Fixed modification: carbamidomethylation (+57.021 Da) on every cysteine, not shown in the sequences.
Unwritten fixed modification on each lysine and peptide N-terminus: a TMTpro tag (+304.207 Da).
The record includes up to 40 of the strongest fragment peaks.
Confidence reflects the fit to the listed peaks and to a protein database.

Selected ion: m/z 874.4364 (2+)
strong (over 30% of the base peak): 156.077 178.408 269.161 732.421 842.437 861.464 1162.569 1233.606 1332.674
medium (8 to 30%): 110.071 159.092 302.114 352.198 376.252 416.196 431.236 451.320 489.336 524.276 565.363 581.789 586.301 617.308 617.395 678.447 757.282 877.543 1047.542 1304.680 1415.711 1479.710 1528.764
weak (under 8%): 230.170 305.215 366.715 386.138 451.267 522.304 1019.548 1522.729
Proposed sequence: ALQDEWDAVM[Oxidation]LH (0.99)
Modifications: oxidation on M10
Molecular formula: C71[13C]7H119N17[15N]2O24S
Matched intensity: 76%
Backbone bonds with an ion: 11 of 11
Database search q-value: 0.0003
Protein's organism: Homo sapiens
Measured neutral mass: 1746.858 Da
Specificity: one end was not made by the enzyme
Order not fixed by the main ion series: none
Ion assignments:
110.071  imm H
156.077  y1
159.092  imm W
269.161  y2
302.114  WD internal
305.215  whole tag
352.198  y3-CH4SO
376.252  b1
416.196  y3
431.236  AVM[Oxidation]L internal
451.267  y4-CH4SO
489.336  b2
522.304  y5-CH4SO
586.301  y5
617.395  b3
732.421  b4
842.437  p-CH4SO^2+
861.464  b5
1019.548  a6
1047.542  b6
1162.569  b7
1233.606  b8
1304.680  a9
1332.674  b9
1415.711  b10-CH4SO
1479.710  b10

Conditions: Derived from Homo sapiens. Experimental condition: strain: HCT116; material: cell lysate; extract: soluble fraction after 48-58 °C heat gradient; multiplexed treatments: water control, O-acetyl-ADP-ribose, ADP-ribose, nicotinamide, NAD, AMP (1 mM each). enzyme=trypsin. MS instrument: Orbitrap Fusion Lumos | fragmentation: HCD.